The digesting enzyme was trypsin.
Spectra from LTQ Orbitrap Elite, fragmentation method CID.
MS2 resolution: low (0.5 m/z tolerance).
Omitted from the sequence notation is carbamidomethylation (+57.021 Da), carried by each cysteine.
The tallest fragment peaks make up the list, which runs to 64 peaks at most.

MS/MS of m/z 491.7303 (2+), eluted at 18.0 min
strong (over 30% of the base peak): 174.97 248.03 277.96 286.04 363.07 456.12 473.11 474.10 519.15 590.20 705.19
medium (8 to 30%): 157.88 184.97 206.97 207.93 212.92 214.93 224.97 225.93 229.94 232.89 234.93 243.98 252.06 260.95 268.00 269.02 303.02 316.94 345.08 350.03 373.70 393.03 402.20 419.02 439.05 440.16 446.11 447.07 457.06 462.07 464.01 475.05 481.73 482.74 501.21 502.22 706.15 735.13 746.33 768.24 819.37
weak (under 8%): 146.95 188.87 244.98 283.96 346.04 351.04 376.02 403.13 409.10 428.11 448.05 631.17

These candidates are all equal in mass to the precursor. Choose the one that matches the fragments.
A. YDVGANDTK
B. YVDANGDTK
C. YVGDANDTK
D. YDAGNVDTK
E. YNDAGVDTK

E
Matching the b and y ions to the spectrum gives 6 for A, 7 for B, 5 for C, 8 for D and 12 for E.

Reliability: 0.99
Fragment assignments: 146.95 y1, 248.03 y2, 260.95 b2-NH3, 277.96 b2, 345.08 y3-H2O, 363.07 y3, 376.02 b3-NH3, 393.03 b3, 446.11 b4-H2O, 447.07 b4-NH3, 462.07 y4, 464.01 b4, 482.74 precursor-H2O++, 519.15 y5, 590.20 y6, 705.19 y7, 706.15 y7 isotope, 735.13 b7, 819.37 y8